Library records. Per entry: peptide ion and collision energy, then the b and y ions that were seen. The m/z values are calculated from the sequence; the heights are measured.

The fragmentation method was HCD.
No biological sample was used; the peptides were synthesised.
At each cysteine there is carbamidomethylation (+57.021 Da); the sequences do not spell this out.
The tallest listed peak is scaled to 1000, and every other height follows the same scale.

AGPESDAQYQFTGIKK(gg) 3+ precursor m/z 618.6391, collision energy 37
> 129.066 (I=110) b2
> 226.119 (I=100) b3
> 261.156 (I=330) y1
> 355.161 (I=130) b4
> 389.251 (I=1000) y2
> 442.193 (I=60) b5
> 502.335 (I=210) y3
> 557.220 (I=200) b6
> 559.356 (I=490) y4
> 628.257 (I=420) b7
> 660.404 (I=590) y5
> 756.316 (I=280) b8
> 807.472 (I=540) y6
> 935.531 (I=70) y7
> 1098.594 (I=80) y8

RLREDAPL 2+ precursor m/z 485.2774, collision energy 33
> 229.155 (I=270) y2
> 278.172 (I=30) b4^2
> 300.192 (I=40) y3
> 335.685 (I=1000) b5^2
> 371.204 (I=110) b6^2
> 419.730 (I=50) b7^2
> 426.294 (I=10) b3
> 670.363 (I=30) b5
> 700.362 (I=20) y6
> 741.400 (I=10) b6
> 813.446 (I=30) y7

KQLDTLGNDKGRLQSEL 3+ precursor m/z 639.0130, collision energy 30
> 132.102 (I=333) y1
> 485.272 (I=133) b4
> 580.307 (I=133) y10^2
> 586.320 (I=133) b5
> 589.319 (I=200) y5
> 715.884 (I=400) y13^2
> 773.397 (I=400) y14^2
> 784.431 (I=133) b14^2
> 802.442 (I=333) y7
> 829.939 (I=1000) y15^2
> 892.469 (I=200) b16^2
> 893.968 (I=733) y16^2
> 930.537 (I=133) y8
> 1045.564 (I=67) y9
> 1216.628 (I=133) y11

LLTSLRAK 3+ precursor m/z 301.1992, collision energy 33
> 147.113 (I=80) y1
> 218.150 (I=80) y2
> 227.175 (I=20) b2
> 287.687 (I=80) y5^2
> 338.211 (I=50) y6^2
> 374.251 (I=130) y3
> 487.335 (I=370) y4
> 574.367 (I=1000) y5
> 675.415 (I=530) y6

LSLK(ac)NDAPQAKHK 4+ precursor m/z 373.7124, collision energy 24
> 147.113 (I=190) y1
> 201.123 (I=270) b2
> 236.810 (I=20) y6^3
> 242.660 (I=30) b4^2
> 284.172 (I=40) y2
> 354.711 (I=1000) y6^2
> 357.195 (I=90) b6^2
> 390.230 (I=290) y7^2
> 447.743 (I=130) y8^2
> 460.253 (I=40) y12^3
> 483.304 (I=100) y4
> 484.313 (I=120) b4
> 504.765 (I=160) y9^2
> 505.269 (I=40) b9^2
> 589.817 (I=70) y10^2
> 611.362 (I=100) y5
> 708.415 (I=150) y6
> 713.383 (I=150) b6

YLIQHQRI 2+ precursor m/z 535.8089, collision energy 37
> 132.102 (I=40) y1
> 277.155 (I=580) b2
> 288.203 (I=100) y2
> 341.193 (I=110) y5^2
> 397.735 (I=140) y6^2
> 416.262 (I=260) y3
> 553.320 (I=570) y4
> 681.379 (I=1000) y5
> 794.463 (I=860) y6
> 907.547 (I=140) y7

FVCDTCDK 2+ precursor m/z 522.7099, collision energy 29
> 147.113 (I=30) y1
> 247.144 (I=130) b2
> 262.140 (I=30) y2
> 399.641 (I=90) y6^2
> 407.175 (I=30) b3
> 422.170 (I=50) y3
> 449.176 (I=50) y7^2
> 523.218 (I=160) y4
> 638.245 (I=120) y5
> 798.276 (I=1000) y6
> 897.344 (I=130) y7

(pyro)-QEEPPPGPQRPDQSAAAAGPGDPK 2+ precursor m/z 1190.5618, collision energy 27
> 147.113 (I=20) y1
> 244.166 (I=1000) y2
> 467.177 (I=10) b4
> 513.267 (I=50) y5
> 570.288 (I=60) y6
> 641.325 (I=20) y7
> 712.362 (I=20) y8
> 1006.003 (I=140) y21^2
> 1069.527 (I=40) y12
> 1070.525 (I=20) y22^2
> 1311.596 (I=70) b12
> 1597.724 (I=10) b15
> 1668.761 (I=20) b16
> 1739.798 (I=10) b17
> 1810.835 (I=30) b18
> 1867.857 (I=20) b19

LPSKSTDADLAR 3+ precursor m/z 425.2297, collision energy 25
> 175.119 (I=10) y1
> 211.144 (I=20) b2
> 246.156 (I=30) y2
> 359.240 (I=80) y3
> 365.193 (I=10) b7^2
> 458.225 (I=10) b9^2
> 474.267 (I=90) y4
> 488.757 (I=80) y9^2
> 532.273 (I=210) y10^2
> 545.304 (I=80) y5
> 580.799 (I=1000) y11^2
> 660.331 (I=40) y6
> 729.378 (I=10) b7
> 761.379 (I=40) y7
> 848.411 (I=140) y8
> 976.506 (I=20) y9
> 1063.538 (I=20) y10

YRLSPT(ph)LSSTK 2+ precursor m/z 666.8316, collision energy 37
> 147.113 (I=1000) y1
> 248.160 (I=500) y2
> 320.172 (I=200) b2
> 335.193 (I=330) y3
> 422.225 (I=290) y4
> 520.288 (I=400) b4

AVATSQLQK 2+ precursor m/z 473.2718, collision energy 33
> 147.113 (I=480) y1
> 171.113 (I=660) b2
> 242.150 (I=170) b3
> 275.171 (I=170) y2
> 343.198 (I=20) b4
> 388.255 (I=200) y3
> 430.230 (I=60) b5
> 516.314 (I=60) y4
> 558.288 (I=30) b6
> 603.346 (I=340) y5
> 671.372 (I=60) b7
> 704.394 (I=400) y6
> 775.431 (I=1000) y7
> 799.431 (I=50) b8

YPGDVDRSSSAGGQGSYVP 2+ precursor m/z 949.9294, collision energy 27
> 116.071 (I=140) y1
> 215.139 (I=150) y2
> 261.123 (I=40) b2
> 318.145 (I=20) b3
> 433.172 (I=60) b4
> 532.240 (I=30) b5
> 647.267 (I=40) b6
> 689.305 (I=150) b14^2
> 717.816 (I=130) b15^2
> 761.332 (I=710) b16^2
> 803.368 (I=30) b7
> 819.871 (I=200) y17^2
> 842.864 (I=760) b17^2
> 868.398 (I=20) y18^2
> 890.400 (I=30) b8
> 892.398 (I=1000) b18^2
> 977.432 (I=50) b9
> 1064.464 (I=50) b10
> 1135.501 (I=100) b11
> 1192.523 (I=40) b12
> 1249.544 (I=30) b13
> 1252.592 (I=30) y13
> 1367.619 (I=10) y14
> 1377.603 (I=80) b14
> 1434.624 (I=20) b15
> 1466.687 (I=10) y15
> 1521.656 (I=60) b16
> 1638.735 (I=20) y17
> 1684.720 (I=70) b17
> 1783.788 (I=20) b18

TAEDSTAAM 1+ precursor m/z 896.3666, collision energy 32
> 150.058 (I=130) y1
> 173.092 (I=1000) b2
> 221.095 (I=280) y2
> 302.135 (I=410) b3
> 417.162 (I=590) b4
> 504.194 (I=200) b5
> 595.239 (I=100) y6
> 605.241 (I=110) b6
> 676.278 (I=170) b7
> 747.316 (I=90) b8

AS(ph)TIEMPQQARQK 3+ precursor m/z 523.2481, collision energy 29
> 147.113 (I=120) y1
> 239.043 (I=50) b2
> 275.171 (I=20) y2
> 379.717 (I=30) y6^2
> 428.243 (I=800) y7^2
> 431.272 (I=70) y3
> 493.764 (I=500) y8^2
> 502.310 (I=110) y4
> 558.285 (I=1000) y9^2
> 614.827 (I=570) y10^2
> 630.368 (I=190) y5
> 665.351 (I=130) y11^2
> 711.316 (I=20) b12^2
> 758.427 (I=80) y6
> 855.480 (I=680) y7
> 986.520 (I=100) y8
> 1115.563 (I=60) y9